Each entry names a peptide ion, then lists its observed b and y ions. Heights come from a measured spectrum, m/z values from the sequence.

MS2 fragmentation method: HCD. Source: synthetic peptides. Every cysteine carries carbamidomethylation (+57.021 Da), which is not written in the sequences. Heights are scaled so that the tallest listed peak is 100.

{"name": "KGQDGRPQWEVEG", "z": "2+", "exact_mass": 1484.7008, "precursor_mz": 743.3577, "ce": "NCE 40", "peak_mz": [186.124, 205.082, 304.150, 314.182, 321.670, 370.196, 429.209, 434.225, 527.265, 591.786, 641.320, 642.332, 844.384, 867.443, 1000.485, 1053.522, 1057.506, 1172.533, 1182.565, 1300.592, 1357.613], "I": [38, 24, 12, 21, 3, 6, 47, 41, 35, 100, 12, 56, 9, 38, 6, 29, 82, 24, 59, 12, 44], "ann": ["b2", "y2", "y3", "b3", "b6++", "b7++", "b4", "b8++", "b9++", "b10++", "b11++", "b6", "y7", "b8", "y8", "b9", "y9", "y10", "b10", "y11", "y12"]}

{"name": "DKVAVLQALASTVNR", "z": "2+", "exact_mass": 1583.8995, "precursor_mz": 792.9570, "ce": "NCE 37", "peak_mz": [175.119, 244.129, 289.162, 343.198, 388.230, 414.235, 489.278, 513.303, 576.310, 626.387, 647.347, 754.446, 760.431, 825.483, 831.468, 959.527, 1072.611, 1171.679, 1242.716, 1341.785], "I": [26, 41, 6, 44, 6, 39, 7, 18, 18, 7, 31, 3, 37, 3, 61, 74, 100, 40, 54, 13], "ann": ["y1", "b2", "y2", "b3", "y3", "b4", "y4", "b5", "y5", "b6", "y6", "b7", "y7", "b8", "y8", "y9", "y10", "y11", "y12", "y13"]}

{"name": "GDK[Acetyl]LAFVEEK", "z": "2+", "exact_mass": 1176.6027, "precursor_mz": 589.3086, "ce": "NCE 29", "peak_mz": [147.113, 173.056, 276.155, 343.161, 405.198, 456.245, 503.284, 504.266, 527.282, 560.798, 651.335, 674.351, 722.372, 773.419, 835.456, 1005.562], "I": [6, 4, 13, 93, 15, 9, 20, 16, 6, 2, 34, 3, 100, 2, 62, 8], "ann": ["y1", "b2", "y2", "b3", "y3", "b4", "y8++", "y4", "b5", "y9++", "y5", "b6", "y6", "b7", "y7", "y8"]}

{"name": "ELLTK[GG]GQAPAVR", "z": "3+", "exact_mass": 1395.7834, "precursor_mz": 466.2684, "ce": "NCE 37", "peak_mz": [175.119, 221.642, 243.134, 257.161, 274.187, 345.224, 442.277, 470.770, 513.314, 521.294, 641.373, 698.394, 699.404, 940.532, 1041.580], "I": [20, 22, 9, 7, 6, 22, 100, 4, 31, 2, 8, 36, 11, 3, 1], "ann": ["y1", "y4++", "b2", "y5++", "y2", "y3", "y4", "y8++", "y5", "y9++", "y6", "y7", "b5", "y8", "y9"]}

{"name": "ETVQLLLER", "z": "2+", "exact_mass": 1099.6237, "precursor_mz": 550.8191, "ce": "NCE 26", "peak_mz": [175.119, 231.098, 304.162, 330.166, 386.240, 417.246, 435.774, 458.225, 486.298, 530.330, 571.309, 643.414, 684.393, 771.472, 797.477, 870.541, 971.588], "I": [14, 17, 29, 4, 11, 74, 19, 8, 2, 97, 6, 100, 3, 89, 1, 38, 2], "ann": ["y1", "b2", "y2", "b3", "y6++", "y3", "y7++", "b4", "y8++", "y4", "b5", "y5", "b6", "y6", "b7", "y7", "y8"]}

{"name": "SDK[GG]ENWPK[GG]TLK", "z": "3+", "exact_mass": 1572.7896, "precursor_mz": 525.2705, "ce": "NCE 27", "peak_mz": [147.113, 203.066, 260.197, 350.721, 361.245, 437.688, 443.761, 445.204, 574.247, 603.382, 686.373, 688.290, 700.435, 874.369, 886.515, 1000.557], "I": [9, 6, 3, 34, 5, 3, 5, 5, 6, 10, 10, 22, 100, 9, 3, 2], "ann": ["y1", "b2", "y2", "y5++", "y3", "b6++", "y6++", "b3", "b4", "y4", "y9++", "b5", "y5", "b6", "y6", "y7"]}

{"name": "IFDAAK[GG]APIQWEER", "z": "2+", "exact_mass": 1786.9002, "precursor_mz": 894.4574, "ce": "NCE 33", "peak_mz": [175.119, 261.160, 304.162, 376.187, 433.204, 447.224, 518.261, 619.283, 635.831, 747.342, 760.399, 831.436, 860.426, 957.479, 1028.516, 1270.654, 1341.691, 1412.728, 1527.755], "I": [26, 11, 9, 46, 3, 8, 5, 10, 3, 10, 6, 3, 3, 100, 73, 25, 14, 4, 6], "ann": ["y1", "b2", "y2", "b3", "y3", "b4", "b5", "y4", "y9++", "y5", "b6", "b7", "y6", "y7", "y8", "y9", "y10", "y11", "y12"]}

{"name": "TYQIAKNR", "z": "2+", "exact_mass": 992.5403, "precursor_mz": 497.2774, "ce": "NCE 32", "peak_mz": [175.119, 265.118, 289.162, 301.193, 365.222, 393.177, 417.257, 446.754, 488.294, 601.378, 729.437, 892.500], "I": [20, 26, 9, 1, 16, 21, 16, 23, 77, 82, 100, 3], "ann": ["y1", "b2", "y2", "y5++", "y6++", "b3", "y3", "y7++", "y4", "y5", "y6", "y7"]}

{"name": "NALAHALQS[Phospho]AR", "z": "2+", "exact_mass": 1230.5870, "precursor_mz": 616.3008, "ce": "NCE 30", "peak_mz": [175.119, 186.087, 246.156, 299.171, 370.208, 413.154, 431.700, 467.219, 507.267, 523.761, 578.305, 654.297, 691.389, 725.334, 862.393, 933.430], "I": [33, 65, 63, 100, 37, 10, 22, 9, 37, 25, 46, 25, 26, 34, 36, 42], "ann": ["y1", "b2", "y2", "b3", "b4", "y3", "y7++", "y8++", "b5", "y9++", "b6", "y5", "b7", "y6", "y7", "y8"]}